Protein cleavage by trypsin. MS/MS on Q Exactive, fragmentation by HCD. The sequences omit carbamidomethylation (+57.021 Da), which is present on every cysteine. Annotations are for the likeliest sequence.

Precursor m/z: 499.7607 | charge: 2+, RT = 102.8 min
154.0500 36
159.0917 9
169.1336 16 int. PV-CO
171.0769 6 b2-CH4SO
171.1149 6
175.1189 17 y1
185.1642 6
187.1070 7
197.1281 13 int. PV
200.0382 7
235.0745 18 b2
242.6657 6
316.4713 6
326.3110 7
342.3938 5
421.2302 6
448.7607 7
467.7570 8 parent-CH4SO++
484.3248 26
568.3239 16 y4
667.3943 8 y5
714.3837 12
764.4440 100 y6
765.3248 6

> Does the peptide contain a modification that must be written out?
Yes, it bears oxidation on M2.

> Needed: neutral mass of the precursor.
Subtract 1.00728 from the m/z and multiply the result by 2: 997.507 Da.

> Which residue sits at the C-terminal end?
Arginine (R).

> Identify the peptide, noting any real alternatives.
- SM[+15.9949]PVVFFR: near certain, 99%

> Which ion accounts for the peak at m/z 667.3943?
m/z 667.3943 is due to y5, that is, the last 5 residues (VVFFR), charge 1+.